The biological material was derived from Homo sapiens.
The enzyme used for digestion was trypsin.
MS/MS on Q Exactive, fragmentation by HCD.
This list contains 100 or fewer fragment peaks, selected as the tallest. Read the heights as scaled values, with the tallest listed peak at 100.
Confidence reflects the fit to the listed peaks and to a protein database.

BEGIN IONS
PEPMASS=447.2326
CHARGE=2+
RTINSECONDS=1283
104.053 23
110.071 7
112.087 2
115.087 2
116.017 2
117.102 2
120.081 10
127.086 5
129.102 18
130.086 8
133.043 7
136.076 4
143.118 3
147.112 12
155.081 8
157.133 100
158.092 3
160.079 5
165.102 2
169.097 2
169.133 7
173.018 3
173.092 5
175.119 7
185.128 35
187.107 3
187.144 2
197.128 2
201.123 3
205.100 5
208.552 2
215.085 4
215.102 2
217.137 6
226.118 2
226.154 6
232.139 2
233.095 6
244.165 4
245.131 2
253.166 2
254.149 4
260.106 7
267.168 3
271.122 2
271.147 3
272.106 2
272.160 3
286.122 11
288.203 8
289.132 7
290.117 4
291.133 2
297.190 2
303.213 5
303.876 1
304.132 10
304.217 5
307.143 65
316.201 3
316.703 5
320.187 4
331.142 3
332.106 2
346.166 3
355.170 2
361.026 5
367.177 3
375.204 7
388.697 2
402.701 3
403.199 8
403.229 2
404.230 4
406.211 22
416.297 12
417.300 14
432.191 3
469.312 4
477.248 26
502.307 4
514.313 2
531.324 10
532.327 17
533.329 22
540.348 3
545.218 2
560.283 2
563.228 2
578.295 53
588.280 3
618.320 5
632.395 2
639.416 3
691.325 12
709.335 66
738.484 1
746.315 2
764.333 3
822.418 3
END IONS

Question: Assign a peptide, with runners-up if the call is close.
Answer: ALMTAVC(+57.02)K (prob. 99%)

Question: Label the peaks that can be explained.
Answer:
imm M	104.053
y1-H2O	129.102
y1-NH3	130.086
imm C(cam)	133.043
y1	147.112
internal TA-H2O	155.081
a2	157.133
internal TA	173.092
b2	185.128
internal MT-CO	205.100
internal MT-H2O	215.085
internal LM-CO	217.137
internal MT	233.095
internal LM	245.131
internal TAV-H2O	254.149
internal VC(+57.02)	260.106
internal TAV	272.160
internal MTA-H2O	286.122
y2-H2O	289.132
y2-NH3	290.117
internal MTA	304.132
y2	307.143
internal AVC(+57.02)	331.142
y6-H2O++	346.166
y6++	355.170
y7-NH3++	403.199
y3	406.211
internal TAVC(+57.02)	432.191
y4	477.248
y5-H2O	560.283
y5	578.295
y6-H2O	691.325
y6	709.335
y7	822.418

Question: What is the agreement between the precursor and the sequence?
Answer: A theoretical m/z of 447.2328 puts the error at -0.4 ppm.

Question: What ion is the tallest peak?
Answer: The ion a2 accounts for m/z 157.133: the first 2 residues (AL), charge 1+, minus CO.

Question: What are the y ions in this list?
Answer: y1, y2, y3, y4, y5, y6 and y7.